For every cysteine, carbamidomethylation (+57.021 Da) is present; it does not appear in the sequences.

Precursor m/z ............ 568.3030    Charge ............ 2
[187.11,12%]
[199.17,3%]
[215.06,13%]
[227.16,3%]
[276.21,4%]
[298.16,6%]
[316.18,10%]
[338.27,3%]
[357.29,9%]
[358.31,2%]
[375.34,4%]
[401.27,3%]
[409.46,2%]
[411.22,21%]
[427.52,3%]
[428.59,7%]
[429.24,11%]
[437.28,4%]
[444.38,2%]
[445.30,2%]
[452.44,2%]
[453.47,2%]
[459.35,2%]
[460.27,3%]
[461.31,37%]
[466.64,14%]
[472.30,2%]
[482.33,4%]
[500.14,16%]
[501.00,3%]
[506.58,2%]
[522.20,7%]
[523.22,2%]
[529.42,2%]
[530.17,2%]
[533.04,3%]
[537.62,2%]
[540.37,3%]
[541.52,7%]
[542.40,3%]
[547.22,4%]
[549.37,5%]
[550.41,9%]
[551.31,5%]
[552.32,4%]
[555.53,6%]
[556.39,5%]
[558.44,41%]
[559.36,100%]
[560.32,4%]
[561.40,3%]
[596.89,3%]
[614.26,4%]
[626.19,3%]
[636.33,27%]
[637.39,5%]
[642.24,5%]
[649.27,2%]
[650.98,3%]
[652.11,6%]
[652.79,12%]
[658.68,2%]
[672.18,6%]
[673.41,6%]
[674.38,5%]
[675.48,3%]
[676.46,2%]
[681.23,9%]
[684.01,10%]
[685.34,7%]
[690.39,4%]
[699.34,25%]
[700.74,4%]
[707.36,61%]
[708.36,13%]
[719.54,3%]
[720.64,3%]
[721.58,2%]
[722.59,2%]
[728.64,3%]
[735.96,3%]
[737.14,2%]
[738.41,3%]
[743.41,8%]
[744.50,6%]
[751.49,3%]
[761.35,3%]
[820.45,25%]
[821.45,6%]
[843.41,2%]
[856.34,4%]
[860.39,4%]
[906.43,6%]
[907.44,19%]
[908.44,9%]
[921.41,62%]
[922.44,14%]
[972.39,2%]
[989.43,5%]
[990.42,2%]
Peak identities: {"a2": 187.11, "b2": 215.06, "y2": 276.21, "b3-H2O": 298.16, "b3": 316.18, "y3-H2O": 357.29, "y3-H2O 13C": 358.31, "y3": 375.34, "a4": 401.27, "b4-H2O": 411.22, "b4": 429.24, "y8²⁺": 461.31, "b5-H2O": 482.33, "b5": 500.14, "b5 13C": 501.00, "y4": 522.20, "y4 13C": 523.22, "prec-H2O²⁺": 559.36, "b6": 614.26, "y5": 636.33, "y5 13C": 637.39, "y6": 707.36, "y6 13C": 708.36, "b7-H2O": 743.41, "b7": 761.35, "y7": 820.45, "y7 13C": 821.45, "b8-NH3": 843.41, "b8": 860.39, "y8": 921.41, "y8 13C": 922.44, "b9": 989.43, "b9 13C": 990.42}
Peptide: DVTLANFVEK
Match probability: 99%
Chemical formula: C51H82N12O17
Precursor error: -0.6 ppm
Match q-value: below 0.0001
Observed mass: 1134.591 Da
Residues the ladder does not order: D1-V2

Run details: The specimen is from Magallana gigas. Sample conditions: material: gill mitochondria; extract: phosphoprotein-enriched mitochondrial proteins. Protein cleavage by trypsin. Low-resolution MS/MS; allow 0.5 m/z on fragment masses.